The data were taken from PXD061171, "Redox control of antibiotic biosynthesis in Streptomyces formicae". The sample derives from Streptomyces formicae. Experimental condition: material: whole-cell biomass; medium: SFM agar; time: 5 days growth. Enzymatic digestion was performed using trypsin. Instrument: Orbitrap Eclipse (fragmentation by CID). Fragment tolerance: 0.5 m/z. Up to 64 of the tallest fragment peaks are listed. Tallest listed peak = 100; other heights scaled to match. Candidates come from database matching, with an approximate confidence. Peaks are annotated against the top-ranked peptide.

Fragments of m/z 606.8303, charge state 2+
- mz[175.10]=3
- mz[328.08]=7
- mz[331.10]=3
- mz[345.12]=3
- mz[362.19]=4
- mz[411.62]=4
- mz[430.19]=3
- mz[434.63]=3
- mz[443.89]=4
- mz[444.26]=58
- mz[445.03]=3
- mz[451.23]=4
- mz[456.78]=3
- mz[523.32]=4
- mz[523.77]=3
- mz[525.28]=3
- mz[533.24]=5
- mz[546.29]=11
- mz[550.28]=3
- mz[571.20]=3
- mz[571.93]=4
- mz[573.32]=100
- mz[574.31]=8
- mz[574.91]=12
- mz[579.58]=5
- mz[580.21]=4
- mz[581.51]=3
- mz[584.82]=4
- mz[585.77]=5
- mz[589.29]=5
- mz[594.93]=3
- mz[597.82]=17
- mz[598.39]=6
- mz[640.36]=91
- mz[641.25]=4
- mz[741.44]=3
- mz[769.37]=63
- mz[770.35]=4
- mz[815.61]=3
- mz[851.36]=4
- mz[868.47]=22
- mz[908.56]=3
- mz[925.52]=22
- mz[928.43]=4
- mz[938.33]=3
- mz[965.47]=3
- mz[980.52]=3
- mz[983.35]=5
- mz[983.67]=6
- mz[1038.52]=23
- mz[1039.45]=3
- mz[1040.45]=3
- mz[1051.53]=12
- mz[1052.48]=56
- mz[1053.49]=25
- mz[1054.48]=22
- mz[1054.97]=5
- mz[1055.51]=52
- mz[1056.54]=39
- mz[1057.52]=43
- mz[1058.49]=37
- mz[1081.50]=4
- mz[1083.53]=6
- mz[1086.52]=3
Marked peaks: y1 (175.10), b1 (362.19), y4 (444.26), b2 (525.28), y5 (573.32), y5 iso1 (574.31), precursor-H2O(2+) (597.82), b3 (640.36), b3 iso1 (641.25), b4 (769.37), b4 iso1 (770.35), b5 (868.47), b6 (925.52), b7 (1038.52), b7 iso1 (1039.45)
Assignment: (+304.21)-GYDEVGIR
Confidence: 0.99
Modifications: a TMTpro tag on the N-terminus
Elemental formula: C47[13C]7H86N12[15N]2O17
Calculated mass: 1211.6471 Da
Bonds covered: 7 of 7
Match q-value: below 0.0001
Species: Streptomyces formicae
Precursor neutral mass: 1211.646 Da
Order taken from the database: none